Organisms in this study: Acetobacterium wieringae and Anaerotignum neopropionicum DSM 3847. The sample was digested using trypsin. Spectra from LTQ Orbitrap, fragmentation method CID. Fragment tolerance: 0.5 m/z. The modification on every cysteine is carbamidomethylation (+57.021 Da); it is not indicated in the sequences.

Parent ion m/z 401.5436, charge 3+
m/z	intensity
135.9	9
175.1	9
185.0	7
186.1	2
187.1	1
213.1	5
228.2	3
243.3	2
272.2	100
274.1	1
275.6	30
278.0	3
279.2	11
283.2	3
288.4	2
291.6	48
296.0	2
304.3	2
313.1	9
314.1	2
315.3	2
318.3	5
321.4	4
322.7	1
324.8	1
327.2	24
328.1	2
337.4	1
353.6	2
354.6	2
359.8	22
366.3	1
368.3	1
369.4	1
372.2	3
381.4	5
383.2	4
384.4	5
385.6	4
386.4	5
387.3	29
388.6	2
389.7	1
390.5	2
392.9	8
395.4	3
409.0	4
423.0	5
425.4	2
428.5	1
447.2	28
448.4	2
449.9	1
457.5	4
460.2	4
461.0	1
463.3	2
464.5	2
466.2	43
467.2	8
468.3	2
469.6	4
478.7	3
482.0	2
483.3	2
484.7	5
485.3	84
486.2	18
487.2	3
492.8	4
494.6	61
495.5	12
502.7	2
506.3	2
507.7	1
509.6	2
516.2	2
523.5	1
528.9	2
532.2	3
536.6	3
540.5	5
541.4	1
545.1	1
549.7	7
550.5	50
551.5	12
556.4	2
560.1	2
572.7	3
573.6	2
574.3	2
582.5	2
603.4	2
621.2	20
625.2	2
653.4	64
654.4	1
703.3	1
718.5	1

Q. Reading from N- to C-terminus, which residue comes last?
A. R = arginine.

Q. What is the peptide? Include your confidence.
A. {"KQDLPAYDPR": "secure"}

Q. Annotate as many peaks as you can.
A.
ion	m/z
y(1)	175.1
y(2)	272.2
b(5) 2+	291.6
b(6) 2+	327.2
y(6) 2+	359.8
b(3)	372.2
y(3)	387.3
b(8) 2+	466.2
b(4)	485.3
b(4) 13C	486.2
y(4)	550.5
y(4) 13C	551.5
y(5)	621.2
b(6)	653.4
b(6) 13C	654.4

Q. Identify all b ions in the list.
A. b3, b4, b5, b6 and b8.

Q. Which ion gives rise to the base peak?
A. Peak at m/z 272.2, assigned y(2): the last 2 residues (PR), charge 1+.

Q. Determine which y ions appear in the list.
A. y1, y2, y3, y4, y5 and y6.

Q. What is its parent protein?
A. Aldehyde ferredoxin oxidoreductase family protein (ydhV_3, A0A1F2PH26, Acetobacterium wieringae), residues 420 to 429; the same sequence is also encoded elsewhere (other genes: 1).